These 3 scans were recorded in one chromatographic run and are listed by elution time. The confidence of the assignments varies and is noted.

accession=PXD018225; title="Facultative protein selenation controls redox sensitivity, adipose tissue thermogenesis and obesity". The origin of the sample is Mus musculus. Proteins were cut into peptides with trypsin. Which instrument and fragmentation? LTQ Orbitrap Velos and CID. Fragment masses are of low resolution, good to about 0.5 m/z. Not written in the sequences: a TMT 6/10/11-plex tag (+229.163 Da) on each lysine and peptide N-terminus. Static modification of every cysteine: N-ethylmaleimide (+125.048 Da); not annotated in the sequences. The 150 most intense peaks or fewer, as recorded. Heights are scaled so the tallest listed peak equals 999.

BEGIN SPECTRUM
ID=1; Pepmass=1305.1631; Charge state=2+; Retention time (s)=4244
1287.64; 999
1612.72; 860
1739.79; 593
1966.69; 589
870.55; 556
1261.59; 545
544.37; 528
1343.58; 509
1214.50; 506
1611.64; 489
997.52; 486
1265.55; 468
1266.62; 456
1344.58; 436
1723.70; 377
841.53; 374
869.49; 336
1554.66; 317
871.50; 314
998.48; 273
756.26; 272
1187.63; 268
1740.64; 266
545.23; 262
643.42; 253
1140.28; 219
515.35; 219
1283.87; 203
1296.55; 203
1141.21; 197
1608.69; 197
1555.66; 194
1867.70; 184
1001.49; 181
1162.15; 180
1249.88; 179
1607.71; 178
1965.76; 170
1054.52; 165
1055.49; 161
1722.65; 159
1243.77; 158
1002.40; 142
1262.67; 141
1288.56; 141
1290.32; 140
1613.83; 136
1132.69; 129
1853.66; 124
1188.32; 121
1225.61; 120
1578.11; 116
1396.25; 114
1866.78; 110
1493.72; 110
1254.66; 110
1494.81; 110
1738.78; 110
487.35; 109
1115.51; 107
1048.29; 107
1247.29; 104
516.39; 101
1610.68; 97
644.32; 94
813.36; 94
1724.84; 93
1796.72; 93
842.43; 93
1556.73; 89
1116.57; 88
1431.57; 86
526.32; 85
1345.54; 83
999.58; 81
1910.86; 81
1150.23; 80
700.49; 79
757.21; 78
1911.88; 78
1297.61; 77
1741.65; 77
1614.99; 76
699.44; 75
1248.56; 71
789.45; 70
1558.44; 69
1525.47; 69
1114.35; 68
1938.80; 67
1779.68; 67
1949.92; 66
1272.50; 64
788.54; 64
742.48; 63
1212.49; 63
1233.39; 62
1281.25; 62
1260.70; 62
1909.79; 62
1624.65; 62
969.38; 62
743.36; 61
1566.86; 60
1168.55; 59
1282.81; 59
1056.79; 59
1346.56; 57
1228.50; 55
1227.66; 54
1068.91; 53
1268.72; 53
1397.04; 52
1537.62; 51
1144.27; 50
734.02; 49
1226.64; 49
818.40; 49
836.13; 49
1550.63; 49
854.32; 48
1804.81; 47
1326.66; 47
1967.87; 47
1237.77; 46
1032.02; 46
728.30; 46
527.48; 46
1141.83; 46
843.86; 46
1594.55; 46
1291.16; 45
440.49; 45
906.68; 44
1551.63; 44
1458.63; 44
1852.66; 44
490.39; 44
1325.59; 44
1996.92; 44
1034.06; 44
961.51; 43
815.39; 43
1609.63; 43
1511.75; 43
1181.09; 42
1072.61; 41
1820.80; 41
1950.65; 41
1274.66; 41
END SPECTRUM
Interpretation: GPMPSGIQGPNPMNMGAVVPQGSR picked at isotope +1 0.55 / GPMPSGIQGPN(+0.98)PMNMGAVVPQGSR 0.35 / GPMPSGIQGPNPMN(+0.98)MGAVVPQGSR 0.10
Precursor neutral mass: 2608.312 Da (M+1 peak)
What each peak is, taking the likeliest candidate: a3 (487.35) | b3 (515.35) | b3 iso1 (516.39) | y5-H2O (526.32) | y5 (544.37) | y6 (643.42) | y6 iso1 (644.32) | b5 (699.44) | a6 (728.30) | y7 (742.48) | b6 (756.26) | b6 iso1 (757.21) | y8 (813.36) | a7 (841.53) | b7 (869.49) | y9 or y17^2 (870.55) | b8 (997.52) | b8 iso1 (998.48) | y10 (1001.49) | y10 iso1 (1002.40) | b9 (1054.52) | y11 (1115.51) | y11 iso1 (1116.57) | y12-H2O (1228.50) | a11 (1237.77) | b11-NH3 (1248.56) | b11 (1265.55) | b11 iso1 (1266.62) | y13-H2O (1325.59) | y13-NH3 (1326.66) | y13 (1343.58) | y13 iso1 (1344.58) | b13 (1493.72) | b13 iso1 (1494.81) | y15-NH3 (1537.62) | y15 (1554.66) | y15 iso1 (1555.66) | b14 (1607.71) | b14 iso1 (1608.69) | y16 (1611.64) | b15 (1738.78) | y17 (1739.79) | y17 iso1 (1740.64) | b17 (1866.78) | y19 (1909.79) | y19 iso1 (1910.86) | b18 (1965.76) | y20 (1996.92)

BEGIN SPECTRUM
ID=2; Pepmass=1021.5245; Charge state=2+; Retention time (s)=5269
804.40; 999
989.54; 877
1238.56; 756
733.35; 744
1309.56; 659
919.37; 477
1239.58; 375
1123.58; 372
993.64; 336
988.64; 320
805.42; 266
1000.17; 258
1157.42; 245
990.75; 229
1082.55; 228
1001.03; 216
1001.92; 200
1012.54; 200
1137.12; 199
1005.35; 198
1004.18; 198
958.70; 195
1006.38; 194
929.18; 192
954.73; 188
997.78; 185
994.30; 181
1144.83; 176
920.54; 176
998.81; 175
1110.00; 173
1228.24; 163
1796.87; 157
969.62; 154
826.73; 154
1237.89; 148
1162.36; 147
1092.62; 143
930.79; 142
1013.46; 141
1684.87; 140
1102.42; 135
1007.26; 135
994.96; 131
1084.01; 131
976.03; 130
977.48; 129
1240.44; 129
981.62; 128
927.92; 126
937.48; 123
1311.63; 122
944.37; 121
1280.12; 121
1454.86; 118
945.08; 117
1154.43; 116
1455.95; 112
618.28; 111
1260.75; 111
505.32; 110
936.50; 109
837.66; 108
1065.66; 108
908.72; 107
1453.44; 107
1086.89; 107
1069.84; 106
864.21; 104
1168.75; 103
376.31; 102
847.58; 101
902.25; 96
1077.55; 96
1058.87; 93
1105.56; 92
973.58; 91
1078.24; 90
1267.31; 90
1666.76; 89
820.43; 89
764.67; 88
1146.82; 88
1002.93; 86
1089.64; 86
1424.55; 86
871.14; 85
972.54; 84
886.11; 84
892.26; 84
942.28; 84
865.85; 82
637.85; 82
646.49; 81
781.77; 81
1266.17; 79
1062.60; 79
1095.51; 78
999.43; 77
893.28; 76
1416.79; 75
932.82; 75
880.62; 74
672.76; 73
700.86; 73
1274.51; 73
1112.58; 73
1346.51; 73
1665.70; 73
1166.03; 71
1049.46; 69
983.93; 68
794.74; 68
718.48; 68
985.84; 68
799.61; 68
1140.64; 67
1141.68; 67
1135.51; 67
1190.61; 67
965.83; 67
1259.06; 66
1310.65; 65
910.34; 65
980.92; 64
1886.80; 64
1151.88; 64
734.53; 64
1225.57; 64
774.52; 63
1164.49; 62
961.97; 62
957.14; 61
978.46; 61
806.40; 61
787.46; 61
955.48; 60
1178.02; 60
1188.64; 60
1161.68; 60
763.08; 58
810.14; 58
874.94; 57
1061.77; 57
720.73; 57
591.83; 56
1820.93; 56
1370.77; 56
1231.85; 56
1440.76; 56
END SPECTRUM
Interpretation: QFLDFGSVN(+0.98)ACEK 0.98
Intensity explained: 29%; Precursor neutral mass: 2041.034 Da
What each peak is: y1 (376.31) | y2 or b2 (505.32) | b3 (618.28) | y3 or b4 (733.35) | y4 (804.40) | y4 iso1 (805.42) | y5 (919.37) | y5 iso1 (920.54) | b6 (937.48) | p-H2O^2 (1012.54) | a8 (1095.51) | y7 or b8-H2O (1105.56) | b8 (1123.58) | y8 (1162.36) | b9 (1238.56) | b9 iso1 (1239.58) | y9 (1309.56) | y9 iso1 (1310.65) | y10 (1424.55) | b12 (1666.76) | y12 (1684.87)

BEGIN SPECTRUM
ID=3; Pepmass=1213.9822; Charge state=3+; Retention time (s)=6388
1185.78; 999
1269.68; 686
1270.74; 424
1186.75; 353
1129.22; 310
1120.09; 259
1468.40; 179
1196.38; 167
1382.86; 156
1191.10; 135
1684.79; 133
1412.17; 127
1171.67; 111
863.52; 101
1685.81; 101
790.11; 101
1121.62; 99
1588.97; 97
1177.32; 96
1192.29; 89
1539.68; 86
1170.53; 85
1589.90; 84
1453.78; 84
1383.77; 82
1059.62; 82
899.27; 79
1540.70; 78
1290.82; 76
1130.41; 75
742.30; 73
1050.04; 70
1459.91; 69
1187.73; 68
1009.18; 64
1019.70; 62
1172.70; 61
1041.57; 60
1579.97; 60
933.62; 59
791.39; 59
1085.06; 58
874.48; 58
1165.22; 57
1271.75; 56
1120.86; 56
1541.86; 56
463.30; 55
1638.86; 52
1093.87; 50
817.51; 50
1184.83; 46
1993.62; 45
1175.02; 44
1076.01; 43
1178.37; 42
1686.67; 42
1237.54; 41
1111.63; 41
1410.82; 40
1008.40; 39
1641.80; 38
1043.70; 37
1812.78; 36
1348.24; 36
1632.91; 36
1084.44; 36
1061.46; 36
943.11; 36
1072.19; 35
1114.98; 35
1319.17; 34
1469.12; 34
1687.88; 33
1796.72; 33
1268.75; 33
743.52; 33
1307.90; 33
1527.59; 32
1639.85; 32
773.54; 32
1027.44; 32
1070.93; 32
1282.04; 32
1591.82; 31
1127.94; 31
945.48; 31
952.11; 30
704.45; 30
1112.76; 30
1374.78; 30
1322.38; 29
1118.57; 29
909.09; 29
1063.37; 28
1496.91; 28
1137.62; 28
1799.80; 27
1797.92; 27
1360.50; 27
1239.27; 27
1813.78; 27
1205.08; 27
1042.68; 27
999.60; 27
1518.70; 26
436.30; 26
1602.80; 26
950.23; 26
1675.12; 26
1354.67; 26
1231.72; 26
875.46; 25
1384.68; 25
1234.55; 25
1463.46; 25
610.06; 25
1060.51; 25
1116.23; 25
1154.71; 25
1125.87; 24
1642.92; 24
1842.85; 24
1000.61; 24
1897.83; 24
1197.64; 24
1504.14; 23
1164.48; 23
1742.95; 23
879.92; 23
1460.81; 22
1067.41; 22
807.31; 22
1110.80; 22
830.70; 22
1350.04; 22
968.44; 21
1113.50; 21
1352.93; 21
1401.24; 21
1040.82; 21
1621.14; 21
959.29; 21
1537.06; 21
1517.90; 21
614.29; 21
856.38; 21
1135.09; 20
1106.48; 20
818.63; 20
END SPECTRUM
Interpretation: EVESVTPEHCIFASN(+0.98)TSALPINQIAAVSK 0.60 / EVESVTPEHCIFASNTSALPINQIAAVSK picked at isotope +1 0.05
Precursor neutral mass: 3638.925 Da
What each peak is, taking the likeliest candidate: y2 (463.30) | y5 (704.45) | b11^2 (790.11) | y6 (817.51) | y6 iso1 (818.63) | b12^2 (863.52) | b6 (874.48) | b6 iso1 (875.46) | y7 (945.48) | y8 (1059.62) | y8 iso1 (1060.51) | b18^2 (1129.22) | b19^2 (1185.78) | b9 (1237.54) | y10 (1269.68) | y11 (1382.86) | b23^2 (1412.17) | y12 (1453.78) | b24^2 (1468.40) | b26^2 (1539.68) | b27^2 (1588.97) | b13 (1796.72)